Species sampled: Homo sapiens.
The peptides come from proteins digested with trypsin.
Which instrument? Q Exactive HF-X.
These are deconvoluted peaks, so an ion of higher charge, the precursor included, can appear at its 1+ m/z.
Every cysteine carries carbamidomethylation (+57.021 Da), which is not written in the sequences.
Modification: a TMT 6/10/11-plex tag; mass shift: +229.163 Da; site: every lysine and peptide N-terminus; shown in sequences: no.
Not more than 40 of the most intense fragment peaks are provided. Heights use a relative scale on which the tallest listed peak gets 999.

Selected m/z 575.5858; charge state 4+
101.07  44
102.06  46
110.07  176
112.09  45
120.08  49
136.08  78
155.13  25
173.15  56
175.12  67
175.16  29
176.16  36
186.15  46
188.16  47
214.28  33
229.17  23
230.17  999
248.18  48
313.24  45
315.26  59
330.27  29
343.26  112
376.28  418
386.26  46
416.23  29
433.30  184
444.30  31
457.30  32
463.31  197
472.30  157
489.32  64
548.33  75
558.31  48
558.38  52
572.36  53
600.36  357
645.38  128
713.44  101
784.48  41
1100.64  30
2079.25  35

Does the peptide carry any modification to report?
No, none to report.

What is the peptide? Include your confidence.
LEQIAAEQKANPDGK
How sure: 99%

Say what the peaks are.
101.07 = imm Q | 102.06 = imm E | 230.17 = tag ion | 315.26 = a1 | 343.26 = b1 | 376.28 = y1 | 433.30 = y2 | 444.30 = a2 | 472.30 = b2 | 548.33 = y3 | 572.36 = a3 | 600.36 = b3 | 645.38 = y4 | 713.44 = b4 | 784.48 = b5

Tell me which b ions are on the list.
b1, b2, b3, b4 and b5.